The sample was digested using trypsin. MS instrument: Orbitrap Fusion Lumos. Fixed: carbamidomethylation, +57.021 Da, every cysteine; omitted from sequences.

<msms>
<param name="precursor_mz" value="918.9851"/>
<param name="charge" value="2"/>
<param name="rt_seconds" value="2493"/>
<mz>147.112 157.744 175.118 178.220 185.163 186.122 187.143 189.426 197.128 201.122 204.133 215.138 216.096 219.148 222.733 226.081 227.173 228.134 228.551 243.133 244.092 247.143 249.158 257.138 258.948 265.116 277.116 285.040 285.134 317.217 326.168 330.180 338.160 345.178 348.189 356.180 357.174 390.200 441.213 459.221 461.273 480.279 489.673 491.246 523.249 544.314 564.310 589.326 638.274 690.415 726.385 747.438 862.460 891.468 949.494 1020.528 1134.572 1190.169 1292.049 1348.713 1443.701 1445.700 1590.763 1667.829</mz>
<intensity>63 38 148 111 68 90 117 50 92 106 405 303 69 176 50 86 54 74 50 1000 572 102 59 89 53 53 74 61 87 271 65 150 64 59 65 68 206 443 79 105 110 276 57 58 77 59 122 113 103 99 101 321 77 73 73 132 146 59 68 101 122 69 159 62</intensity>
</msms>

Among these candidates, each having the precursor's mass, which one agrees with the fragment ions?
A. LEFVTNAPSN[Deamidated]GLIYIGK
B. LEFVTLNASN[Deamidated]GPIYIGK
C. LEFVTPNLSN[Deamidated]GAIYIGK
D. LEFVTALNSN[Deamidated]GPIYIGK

Pick B, LEFVTLNASN[Deamidated]GPIYIGK. Looking at matched b and y ions, we get 8 for A, 13 for B, 8 for C and 11 for D.

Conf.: near certain
Annotation:
243.133  b_2
390.200  b_3
204.133  y_2
747.438  y_7
215.138  a_2
480.279  y_4
317.217  y_3
219.148  int(FV-CO)
330.180  int(FVT-H2O)
1134.572  y_11
1020.528  y_10
461.273  int(FVTL)
201.122  int(VT)
247.143  int(FV)
1348.713  y_13
690.415  y_6
186.122  y_2-H2O
862.460  y_8
228.134  int(LN)
277.116  int(EF)
949.494  y_9
348.189  int(FVT)
147.112  y_1
544.314  int(PIYIG)